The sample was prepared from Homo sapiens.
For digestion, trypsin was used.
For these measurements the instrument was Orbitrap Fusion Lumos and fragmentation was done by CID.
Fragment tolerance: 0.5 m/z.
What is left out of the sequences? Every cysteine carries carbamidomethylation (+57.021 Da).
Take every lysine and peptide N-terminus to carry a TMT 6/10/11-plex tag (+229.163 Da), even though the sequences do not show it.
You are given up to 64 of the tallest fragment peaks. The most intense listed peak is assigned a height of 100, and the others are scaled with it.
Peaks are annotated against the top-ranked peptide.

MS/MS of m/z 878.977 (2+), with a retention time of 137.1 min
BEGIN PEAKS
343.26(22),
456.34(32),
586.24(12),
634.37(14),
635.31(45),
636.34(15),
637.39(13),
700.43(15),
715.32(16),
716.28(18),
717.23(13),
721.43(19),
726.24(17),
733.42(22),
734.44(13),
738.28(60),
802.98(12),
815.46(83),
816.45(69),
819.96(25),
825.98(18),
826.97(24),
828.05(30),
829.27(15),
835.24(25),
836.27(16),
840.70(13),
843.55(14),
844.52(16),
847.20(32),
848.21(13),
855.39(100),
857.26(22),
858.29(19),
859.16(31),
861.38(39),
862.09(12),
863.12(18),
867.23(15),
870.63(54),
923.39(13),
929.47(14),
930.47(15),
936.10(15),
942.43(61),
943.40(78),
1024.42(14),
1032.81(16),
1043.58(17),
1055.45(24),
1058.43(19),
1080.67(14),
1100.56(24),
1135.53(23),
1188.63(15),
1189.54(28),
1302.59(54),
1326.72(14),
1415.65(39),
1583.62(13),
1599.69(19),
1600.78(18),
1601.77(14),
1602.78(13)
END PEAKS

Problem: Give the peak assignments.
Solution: 715.32 = y6; 942.43 = y8; 1188.63 = y10; 343.26 = b1; 456.34 = b2; 700.43 = b4; 815.46 = b5; 929.47 = b6

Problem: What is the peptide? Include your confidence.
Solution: LIIMDNLGPEQER (0.99)

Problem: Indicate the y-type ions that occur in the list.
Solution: y6, y8 and y10.

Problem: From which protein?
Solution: Signal-induced proliferation-associated 1-like protein 3 (SIPA1L3, O60292), residues 1517 to 1529.